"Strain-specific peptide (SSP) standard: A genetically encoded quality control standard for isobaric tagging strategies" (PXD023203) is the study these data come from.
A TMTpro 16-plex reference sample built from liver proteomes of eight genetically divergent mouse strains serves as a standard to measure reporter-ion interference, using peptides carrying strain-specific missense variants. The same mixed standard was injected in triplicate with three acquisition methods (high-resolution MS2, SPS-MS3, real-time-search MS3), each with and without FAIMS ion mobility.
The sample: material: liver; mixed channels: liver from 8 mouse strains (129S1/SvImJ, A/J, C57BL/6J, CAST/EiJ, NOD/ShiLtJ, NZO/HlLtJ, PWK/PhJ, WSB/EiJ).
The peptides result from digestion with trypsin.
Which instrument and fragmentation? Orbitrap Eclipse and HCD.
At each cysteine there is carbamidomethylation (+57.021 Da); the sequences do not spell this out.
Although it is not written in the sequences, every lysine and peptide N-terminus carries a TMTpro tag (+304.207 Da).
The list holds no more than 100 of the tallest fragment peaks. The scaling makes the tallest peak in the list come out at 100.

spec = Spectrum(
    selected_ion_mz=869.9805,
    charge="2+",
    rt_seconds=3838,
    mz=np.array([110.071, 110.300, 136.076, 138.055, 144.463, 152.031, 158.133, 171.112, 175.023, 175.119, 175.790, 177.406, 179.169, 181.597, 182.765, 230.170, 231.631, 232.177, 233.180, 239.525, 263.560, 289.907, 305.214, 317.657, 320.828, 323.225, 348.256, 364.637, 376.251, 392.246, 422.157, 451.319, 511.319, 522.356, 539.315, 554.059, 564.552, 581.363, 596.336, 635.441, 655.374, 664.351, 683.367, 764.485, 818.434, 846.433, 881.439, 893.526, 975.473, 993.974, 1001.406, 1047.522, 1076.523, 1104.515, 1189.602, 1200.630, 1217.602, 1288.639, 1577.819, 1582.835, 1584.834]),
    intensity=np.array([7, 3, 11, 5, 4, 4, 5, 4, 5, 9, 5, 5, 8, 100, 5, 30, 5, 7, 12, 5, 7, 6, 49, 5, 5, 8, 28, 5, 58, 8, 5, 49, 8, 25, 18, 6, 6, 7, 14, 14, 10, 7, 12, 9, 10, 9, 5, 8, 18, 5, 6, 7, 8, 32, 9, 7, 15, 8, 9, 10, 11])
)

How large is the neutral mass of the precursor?
It is 1737.946 Da, since (m/z − 1.00728) × 2 gives that value.

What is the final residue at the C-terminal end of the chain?
The residue is lysine (K).

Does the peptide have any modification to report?
No, there is none to report.

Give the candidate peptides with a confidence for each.
AYGSYEELAK (99%)

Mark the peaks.
451.319 is y1; 522.356 is y2; 635.441 is y3; 764.485 is y4; 893.526 is y5; 376.251 is b1; 539.315 is b2; 596.336 is b3; 683.367 is b4; 846.433 is b5; 975.473 is b6; 1104.515 is b7; 1217.602 is b8; 1288.639 is b9; 348.256 is a1; 511.319 is a2; 655.374 is a4; 818.434 is a5; 1076.523 is a7; 1189.602 is a8; 422.157 is internal YEE; 136.076 is Y immonium; 305.214 is intact tag